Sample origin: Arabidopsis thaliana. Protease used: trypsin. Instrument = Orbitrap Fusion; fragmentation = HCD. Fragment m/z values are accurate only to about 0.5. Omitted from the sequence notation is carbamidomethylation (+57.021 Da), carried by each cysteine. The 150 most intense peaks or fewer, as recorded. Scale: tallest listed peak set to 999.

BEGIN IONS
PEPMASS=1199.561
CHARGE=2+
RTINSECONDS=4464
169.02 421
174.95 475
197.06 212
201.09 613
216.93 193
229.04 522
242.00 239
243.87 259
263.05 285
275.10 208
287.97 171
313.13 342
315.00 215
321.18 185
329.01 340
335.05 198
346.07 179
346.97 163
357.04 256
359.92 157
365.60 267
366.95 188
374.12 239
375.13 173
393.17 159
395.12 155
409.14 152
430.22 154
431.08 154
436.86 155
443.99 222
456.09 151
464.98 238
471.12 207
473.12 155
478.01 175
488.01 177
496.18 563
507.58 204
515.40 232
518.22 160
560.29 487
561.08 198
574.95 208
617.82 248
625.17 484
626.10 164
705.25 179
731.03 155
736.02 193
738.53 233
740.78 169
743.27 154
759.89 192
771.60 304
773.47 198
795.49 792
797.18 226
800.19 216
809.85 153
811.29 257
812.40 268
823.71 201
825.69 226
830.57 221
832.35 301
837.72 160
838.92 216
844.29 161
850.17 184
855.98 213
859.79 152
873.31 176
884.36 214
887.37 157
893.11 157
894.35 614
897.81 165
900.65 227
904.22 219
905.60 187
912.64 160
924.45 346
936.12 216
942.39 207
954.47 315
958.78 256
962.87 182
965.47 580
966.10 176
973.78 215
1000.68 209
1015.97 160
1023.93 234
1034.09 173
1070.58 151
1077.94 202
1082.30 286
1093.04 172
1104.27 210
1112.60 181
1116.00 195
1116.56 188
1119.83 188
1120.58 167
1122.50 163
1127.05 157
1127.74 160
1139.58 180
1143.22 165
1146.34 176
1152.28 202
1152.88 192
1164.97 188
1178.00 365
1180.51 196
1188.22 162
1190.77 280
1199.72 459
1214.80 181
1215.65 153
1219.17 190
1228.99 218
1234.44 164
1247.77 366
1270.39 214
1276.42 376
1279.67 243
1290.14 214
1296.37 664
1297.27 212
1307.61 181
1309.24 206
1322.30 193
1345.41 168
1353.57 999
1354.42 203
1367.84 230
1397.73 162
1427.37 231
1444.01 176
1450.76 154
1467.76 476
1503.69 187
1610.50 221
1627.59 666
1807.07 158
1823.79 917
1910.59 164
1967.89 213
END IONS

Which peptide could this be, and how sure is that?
{"DLMAGSPVCNGPSFAVGLESAYR": 0.99}

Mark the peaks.
174.95 y1, 409.14 y3, 496.18 y4, 625.17 y5, 795.49 y7, 894.35 y8, 965.47 y9, 1112.60 y10, 1296.37 y12, 1353.57 y13, 1467.76 y14, 1627.59 y15, 1823.79 y17, 912.64 y17++, 1967.89 y19, 229.04 b2, 359.92 b3, 431.08 b4, 488.01 b5, 201.09 a2, 743.27 a8, 1190.77 parent-H2O++, 626.10 y5 isotope, 1297.27 y12 isotope, 1354.42 y13 isotope

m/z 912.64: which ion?
The ion observed at m/z 912.64 is y17++. It represents the last 17 residues (PVCNGPSFAVGLESAYR), charge 2+.